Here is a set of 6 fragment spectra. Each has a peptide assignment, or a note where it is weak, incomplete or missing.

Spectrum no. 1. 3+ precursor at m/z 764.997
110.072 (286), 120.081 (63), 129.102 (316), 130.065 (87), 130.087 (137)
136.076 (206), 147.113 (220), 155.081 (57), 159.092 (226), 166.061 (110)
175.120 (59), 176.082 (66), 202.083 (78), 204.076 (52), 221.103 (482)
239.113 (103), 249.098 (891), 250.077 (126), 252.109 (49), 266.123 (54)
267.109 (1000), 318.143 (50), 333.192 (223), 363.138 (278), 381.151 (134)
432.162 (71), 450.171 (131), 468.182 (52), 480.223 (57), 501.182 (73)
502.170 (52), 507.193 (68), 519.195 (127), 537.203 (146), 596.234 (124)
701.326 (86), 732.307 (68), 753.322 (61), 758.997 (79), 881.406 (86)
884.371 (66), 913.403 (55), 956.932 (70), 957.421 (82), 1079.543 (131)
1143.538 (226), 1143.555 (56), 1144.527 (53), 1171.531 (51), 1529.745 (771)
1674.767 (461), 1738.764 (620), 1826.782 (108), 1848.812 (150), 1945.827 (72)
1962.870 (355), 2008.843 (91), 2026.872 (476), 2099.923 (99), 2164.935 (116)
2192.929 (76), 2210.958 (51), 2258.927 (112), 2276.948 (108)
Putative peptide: EHNSSPGYYDGRYWTM(+15.99)WK - strong
Molecular formula: C104H137N27O31S; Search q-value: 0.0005
Peak identities:
110.072 (286) [imm. H], 120.081 (63) [?], 129.102 (316) [y1-H2O], 130.065 (87) [?], 130.087 (137) [y1-NH3]
136.076 (206) [imm. Y], 147.113 (220) [y1], 155.081 (57) [int(PG)], 159.092 (226) [imm. W], 166.061 (110) [?]
175.120 (59) [?], 176.082 (66) [?], 202.083 (78) [int(NS)], 204.076 (52) [?], 221.103 (482) [?]
239.113 (103) [a2], 249.098 (891) [b2-H2O], 250.077 (126) [?], 252.109 (49) [int(HN)], 266.123 (54) [?]
267.109 (1000) [b2], 318.143 (50) [int(PGY)], 333.192 (223) [y2], 363.138 (278) [b3-H2O], 381.151 (134) [b3]
432.162 (71) [?], 450.171 (131) [b4-H2O], 468.182 (52) [b4], 480.223 (57) [y3], 501.182 (73) [?]
502.170 (52) [?], 507.193 (68) [?], 519.195 (127) [?], 537.203 (146) [b5-H2O], 596.234 (124) [int(PGYYD)]
701.326 (86) [?], 732.307 (68) [?], 753.322 (61) [?], 758.997 (79) [p-H2O+++], 881.406 (86) [y14-CH4SO++]
884.371 (66) [?], 913.403 (55) [y14++], 956.932 (70) [?], 957.421 (82) [?], 1079.543 (131) [y8-CH4SO]
1143.538 (226) [y8], 1143.555 (56) [?], 1144.527 (53) [?], 1171.531 (51) [?], 1529.745 (771) [?]
1674.767 (461) [y13-CH4SO], 1738.764 (620) [y13], 1826.782 (108) [?], 1848.812 (150) [?], 1945.827 (72) [?]
1962.870 (355) [y16-CH4SO], 2008.843 (91) [?], 2026.872 (476) [y16], 2099.923 (99) [y17-CH4SO], 2164.935 (116) [?]
2192.929 (76) [?], 2210.958 (51) [?], 2258.927 (112) [?], 2276.948 (108) [?]

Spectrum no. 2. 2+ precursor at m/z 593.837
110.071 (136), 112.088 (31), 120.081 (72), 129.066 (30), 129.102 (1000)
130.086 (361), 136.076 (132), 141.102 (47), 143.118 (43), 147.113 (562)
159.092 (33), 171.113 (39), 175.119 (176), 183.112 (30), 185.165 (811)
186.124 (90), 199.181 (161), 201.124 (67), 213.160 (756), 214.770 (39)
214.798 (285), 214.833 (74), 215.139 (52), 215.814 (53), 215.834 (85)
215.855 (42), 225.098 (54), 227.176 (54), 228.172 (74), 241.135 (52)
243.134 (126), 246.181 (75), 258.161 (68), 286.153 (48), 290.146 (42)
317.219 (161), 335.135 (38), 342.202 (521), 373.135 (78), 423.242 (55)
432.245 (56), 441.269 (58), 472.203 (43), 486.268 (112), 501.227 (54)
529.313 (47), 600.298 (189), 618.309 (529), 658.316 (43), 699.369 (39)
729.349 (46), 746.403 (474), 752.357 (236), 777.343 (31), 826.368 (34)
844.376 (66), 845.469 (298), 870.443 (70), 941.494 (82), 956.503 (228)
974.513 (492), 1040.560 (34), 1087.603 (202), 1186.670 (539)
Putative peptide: VLEVKGEDAVK - very strong
Molecular formula: C52H91N13O18; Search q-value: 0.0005
Peak identities:
110.071 (136) [?], 112.088 (31) [?], 120.081 (72) [?], 129.066 (30) [?], 129.102 (1000) [y1-H2O]
130.086 (361) [y1-NH3], 136.076 (132) [?], 141.102 (47) [?], 143.118 (43) [int(AV-CO)], 147.113 (562) [y1]
159.092 (33) [?], 171.113 (39) [int(AV)], 175.119 (176) [?], 183.112 (30) [?], 185.165 (811) [a2]
186.124 (90) [int(KG)], 199.181 (161) [?], 201.124 (67) [?], 213.160 (756) [b2], 214.770 (39) [?]
214.798 (285) [?], 214.833 (74) [?], 215.139 (52) [int(LE-CO)], 215.814 (53) [?], 215.834 (85) [?]
215.855 (42) [?], 225.098 (54) [?], 227.176 (54) [?], 228.172 (74) [y2-H2O], 241.135 (52) [?]
243.134 (126) [int(LE)], 246.181 (75) [y2], 258.161 (68) [?], 286.153 (48) [?], 290.146 (42) [?]
317.219 (161) [y3], 335.135 (38) [?], 342.202 (521) [b3], 373.135 (78) [int(GEDA)], 423.242 (55) [y8++]
432.245 (56) [y4], 441.269 (58) [b4], 472.203 (43) [?], 486.268 (112) [?], 501.227 (54) [?]
529.313 (47) [?], 600.298 (189) [y6-H2O], 618.309 (529) [y6], 658.316 (43) [?], 699.369 (39) [?]
729.349 (46) [?], 746.403 (474) [y7], 752.357 (236) [?], 777.343 (31) [?], 826.368 (34) [?]
844.376 (66) [?], 845.469 (298) [y8], 870.443 (70) [?], 941.494 (82) [b9], 956.503 (228) [y9-H2O]
974.513 (492) [y9], 1040.560 (34) [b10], 1087.603 (202) [y10], 1186.670 (539) [p]

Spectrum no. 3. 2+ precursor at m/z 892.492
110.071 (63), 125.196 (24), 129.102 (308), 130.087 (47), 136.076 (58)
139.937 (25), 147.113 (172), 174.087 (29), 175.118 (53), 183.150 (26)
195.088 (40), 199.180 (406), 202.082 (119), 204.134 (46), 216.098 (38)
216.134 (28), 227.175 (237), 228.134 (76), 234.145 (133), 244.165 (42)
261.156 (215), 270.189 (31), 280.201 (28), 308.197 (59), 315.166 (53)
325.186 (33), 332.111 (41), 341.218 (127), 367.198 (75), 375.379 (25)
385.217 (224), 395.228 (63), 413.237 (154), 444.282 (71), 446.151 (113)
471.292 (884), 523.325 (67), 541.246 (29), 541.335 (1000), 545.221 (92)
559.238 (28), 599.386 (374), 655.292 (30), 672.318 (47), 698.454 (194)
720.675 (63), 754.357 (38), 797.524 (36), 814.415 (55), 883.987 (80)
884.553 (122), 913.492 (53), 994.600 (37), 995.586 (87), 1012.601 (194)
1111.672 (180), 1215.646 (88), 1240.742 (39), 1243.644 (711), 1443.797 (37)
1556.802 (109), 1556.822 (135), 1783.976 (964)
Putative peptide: IRDPGFQVTTQPPLSK - very strong
Molecular formula: C80H130N22O24; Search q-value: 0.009
Peak identities:
110.071 (63) [?], 125.196 (24) [?], 129.102 (308) [y1-H2O], 130.087 (47) [y1-NH3], 136.076 (58) [?]
139.937 (25) [?], 147.113 (172) [y1], 174.087 (29) [?], 175.118 (53) [?], 183.150 (26) [?]
195.088 (40) [?], 199.180 (406) [?], 202.082 (119) [?], 204.134 (46) [?], 216.098 (38) [?]
216.134 (28) [y2-H2O], 227.175 (237) [?], 228.134 (76) [?], 234.145 (133) [y2], 244.165 (42) [?]
261.156 (215) [?], 270.189 (31) [b2], 280.201 (28) [?], 308.197 (59) [int(PPL)], 315.166 (53) [?]
325.186 (33) [?], 332.111 (41) [?], 341.218 (127) [?], 367.198 (75) [?], 375.379 (25) [?]
385.217 (224) [b3], 395.228 (63) [int(PPLS)], 413.237 (154) [?], 444.282 (71) [y4], 446.151 (113) [?]
471.292 (884) [?], 523.325 (67) [y5-H2O], 541.246 (29) [?], 541.335 (1000) [y5], 545.221 (92) [?]
559.238 (28) [?], 599.386 (374) [?], 655.292 (30) [?], 672.318 (47) [?], 698.454 (194) [?]
720.675 (63) [?], 754.357 (38) [?], 797.524 (36) [?], 814.415 (55) [b7], 883.987 (80) [?]
884.553 (122) [?], 913.492 (53) [b8], 994.600 (37) [?], 995.586 (87) [?], 1012.601 (194) [?]
1111.672 (180) [?], 1215.646 (88) [a11], 1240.742 (39) [?], 1243.644 (711) [b11], 1443.797 (37) [?]
1556.802 (109) [?], 1556.822 (135) [?], 1783.976 (964) [p]

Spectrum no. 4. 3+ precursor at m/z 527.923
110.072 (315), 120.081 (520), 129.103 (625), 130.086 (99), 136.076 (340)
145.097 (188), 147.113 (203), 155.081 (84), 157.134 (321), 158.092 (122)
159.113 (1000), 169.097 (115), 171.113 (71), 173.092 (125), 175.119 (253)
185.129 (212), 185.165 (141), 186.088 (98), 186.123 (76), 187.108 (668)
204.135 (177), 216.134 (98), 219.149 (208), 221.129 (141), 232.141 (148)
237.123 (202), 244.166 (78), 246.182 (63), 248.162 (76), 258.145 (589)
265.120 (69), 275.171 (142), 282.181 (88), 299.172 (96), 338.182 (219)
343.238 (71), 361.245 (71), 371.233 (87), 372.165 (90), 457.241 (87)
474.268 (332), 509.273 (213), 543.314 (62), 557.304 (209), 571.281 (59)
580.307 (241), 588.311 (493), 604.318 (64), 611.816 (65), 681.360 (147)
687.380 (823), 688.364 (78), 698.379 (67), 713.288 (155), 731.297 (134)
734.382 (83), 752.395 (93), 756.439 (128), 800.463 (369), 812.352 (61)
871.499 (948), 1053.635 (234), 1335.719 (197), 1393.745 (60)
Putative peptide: YAHEETVATASFAGK - very strong
Molecular formula: C70H104N18O24; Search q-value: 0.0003
Peak identities:
110.072 (315) [imm. H], 120.081 (520) [imm. F], 129.103 (625) [y1-H2O], 130.086 (99) [y1-NH3], 136.076 (340) [imm. Y]
145.097 (188) [?], 147.113 (203) [y1], 155.081 (84) [?], 157.134 (321) [?], 158.092 (122) [?]
159.113 (1000) [?], 169.097 (115) [?], 171.113 (71) [?], 173.092 (125) [?], 175.119 (253) [?]
185.129 (212) [?], 185.165 (141) [?], 186.088 (98) [?], 186.123 (76) [y2-H2O], 187.108 (668) [y2-NH3]
204.135 (177) [y2], 216.134 (98) [?], 219.149 (208) [?], 221.129 (141) [?], 232.141 (148) [?]
237.123 (202) [?], 244.166 (78) [?], 246.182 (63) [?], 248.162 (76) [?], 258.145 (589) [y3-NH3]
265.120 (69) [?], 275.171 (142) [y3], 282.181 (88) [?], 299.172 (96) [?], 338.182 (219) [?]
343.238 (71) [?], 361.245 (71) [?], 371.233 (87) [?], 372.165 (90) [b3], 457.241 (87) [?]
474.268 (332) [?], 509.273 (213) [y5], 543.314 (62) [?], 557.304 (209) [?], 571.281 (59) [?]
580.307 (241) [y6], 588.311 (493) [?], 604.318 (64) [?], 611.816 (65) [?], 681.360 (147) [y7]
687.380 (823) [?], 688.364 (78) [?], 698.379 (67) [?], 713.288 (155) [b6-H2O], 731.297 (134) [b6]
734.382 (83) [y8-H2O], 752.395 (93) [y8], 756.439 (128) [?], 800.463 (369) [?], 812.352 (61) [b7-H2O]
871.499 (948) [?], 1053.635 (234) [?], 1335.719 (197) [?], 1393.745 (60) [?]

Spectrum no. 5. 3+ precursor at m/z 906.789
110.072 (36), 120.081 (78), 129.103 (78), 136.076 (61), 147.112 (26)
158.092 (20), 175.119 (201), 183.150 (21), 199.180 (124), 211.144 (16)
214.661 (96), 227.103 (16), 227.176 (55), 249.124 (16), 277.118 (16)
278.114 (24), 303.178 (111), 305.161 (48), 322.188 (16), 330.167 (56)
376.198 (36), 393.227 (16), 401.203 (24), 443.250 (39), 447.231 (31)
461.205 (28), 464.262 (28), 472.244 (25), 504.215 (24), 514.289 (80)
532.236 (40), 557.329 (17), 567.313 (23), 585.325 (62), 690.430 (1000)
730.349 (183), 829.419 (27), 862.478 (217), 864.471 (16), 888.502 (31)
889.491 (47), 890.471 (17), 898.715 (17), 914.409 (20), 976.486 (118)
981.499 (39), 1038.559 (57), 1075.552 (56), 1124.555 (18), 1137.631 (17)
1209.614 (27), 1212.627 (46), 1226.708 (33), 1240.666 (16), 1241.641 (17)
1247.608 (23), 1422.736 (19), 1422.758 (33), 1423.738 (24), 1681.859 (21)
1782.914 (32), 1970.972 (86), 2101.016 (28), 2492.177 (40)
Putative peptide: ILSGTFEGMTTGTPIHVFVPNTDQR - very strong
Molecular formula: C120H188N32O38S; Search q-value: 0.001
Peak identities:
110.072 (36) [imm. H], 120.081 (78) [imm. F], 129.103 (78) [?], 136.076 (61) [?], 147.112 (26) [?]
158.092 (20) [y1-NH3], 175.119 (201) [y1], 183.150 (21) [?], 199.180 (124) [a2], 211.144 (16) [?]
214.661 (96) [?], 227.103 (16) [?], 227.176 (55) [b2], 249.124 (16) [?], 277.118 (16) [?]
278.114 (24) [?], 303.178 (111) [y2], 305.161 (48) [?], 322.188 (16) [?], 330.167 (56) [?]
376.198 (36) [?], 393.227 (16) [?], 401.203 (24) [?], 443.250 (39) [?], 447.231 (31) [?]
461.205 (28) [?], 464.262 (28) [?], 472.244 (25) [?], 504.215 (24) [?], 514.289 (80) [?]
532.236 (40) [?], 557.329 (17) [?], 567.313 (23) [?], 585.325 (62) [?], 690.430 (1000) [?]
730.349 (183) [y6], 829.419 (27) [y7], 862.478 (217) [?], 864.471 (16) [?], 888.502 (31) [?]
889.491 (47) [?], 890.471 (17) [?], 898.715 (17) [?], 914.409 (20) [?], 976.486 (118) [y8]
981.499 (39) [?], 1038.559 (57) [?], 1075.552 (56) [y9], 1124.555 (18) [?], 1137.631 (17) [?]
1209.614 (27) [?], 1212.627 (46) [y10], 1226.708 (33) [?], 1240.666 (16) [?], 1241.641 (17) [?]
1247.608 (23) [?], 1422.736 (19) [?], 1422.758 (33) [y12], 1423.738 (24) [?], 1681.859 (21) [y15]
1782.914 (32) [y16], 1970.972 (86) [y18], 2101.016 (28) [?], 2492.177 (40) [y23]

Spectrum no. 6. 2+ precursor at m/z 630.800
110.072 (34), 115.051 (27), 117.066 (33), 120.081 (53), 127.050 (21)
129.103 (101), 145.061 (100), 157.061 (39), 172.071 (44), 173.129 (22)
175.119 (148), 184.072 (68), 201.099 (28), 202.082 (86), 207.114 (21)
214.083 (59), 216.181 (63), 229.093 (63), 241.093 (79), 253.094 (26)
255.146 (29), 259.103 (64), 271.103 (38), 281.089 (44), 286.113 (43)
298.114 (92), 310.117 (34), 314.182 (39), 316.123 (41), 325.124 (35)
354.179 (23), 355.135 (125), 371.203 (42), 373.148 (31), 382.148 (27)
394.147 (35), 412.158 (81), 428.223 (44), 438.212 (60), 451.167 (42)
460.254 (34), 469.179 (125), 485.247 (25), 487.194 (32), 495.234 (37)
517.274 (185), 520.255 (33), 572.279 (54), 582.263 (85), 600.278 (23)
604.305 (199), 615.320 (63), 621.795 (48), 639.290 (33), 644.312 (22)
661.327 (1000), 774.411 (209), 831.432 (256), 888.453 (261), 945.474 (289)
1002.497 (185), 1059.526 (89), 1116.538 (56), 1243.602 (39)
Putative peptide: NGGGSNELRGGDK - moderate / NGGGSNLERGGDK - very weak
These differ by one swap of neighbours.
Peak identities (best match):
110.072 (34) [?], 115.051 (27) [?], 117.066 (33) [?], 120.081 (53) [?], 127.050 (21) [?]
129.103 (101) [y1-H2O], 145.061 (100) [?], 157.061 (39) [?], 172.071 (44) [b2], 173.129 (22) [?]
175.119 (148) [?], 184.072 (68) [?], 201.099 (28) [a3], 202.082 (86) [?], 207.114 (21) [?]
214.083 (59) [?], 216.181 (63) [?], 229.093 (63) [b3], 241.093 (79) [?], 253.094 (26) [?]
255.146 (29) [?], 259.103 (64) [?], 271.103 (38) [?], 281.089 (44) [?], 286.113 (43) [b4]
298.114 (92) [?], 310.117 (34) [?], 314.182 (39) [y6-H2O++], 316.123 (41) [?], 325.124 (35) [?]
354.179 (23) [?], 355.135 (125) [b5-H2O], 371.203 (42) [?], 373.148 (31) [b5], 382.148 (27) [?]
394.147 (35) [?], 412.158 (81) [?], 428.223 (44) [?], 438.212 (60) [?], 451.167 (42) [?]
460.254 (34) [?], 469.179 (125) [b6-H2O], 485.247 (25) [?], 487.194 (32) [b6], 495.234 (37) [?]
517.274 (185) [?], 520.255 (33) [?], 572.279 (54) [?], 582.263 (85) [?], 600.278 (23) [?]
604.305 (199) [?], 615.320 (63) [?], 621.795 (48) [p-H2O++], 639.290 (33) [?], 644.312 (22) [?]
661.327 (1000) [?], 774.411 (209) [y7], 831.432 (256) [?], 888.453 (261) [y8], 945.474 (289) [?]
1002.497 (185) [?], 1059.526 (89) [?], 1116.538 (56) [?], 1243.602 (39) [?]

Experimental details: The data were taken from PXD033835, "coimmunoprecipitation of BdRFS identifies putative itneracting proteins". The origin of the sample is Brachypodium distachyon. Cleavage enzyme: trypsin. Data were collected on Q Exactive HF. Peaks come from MaxQuant's processed lists, in which most multiply charged fragments are given as 1+.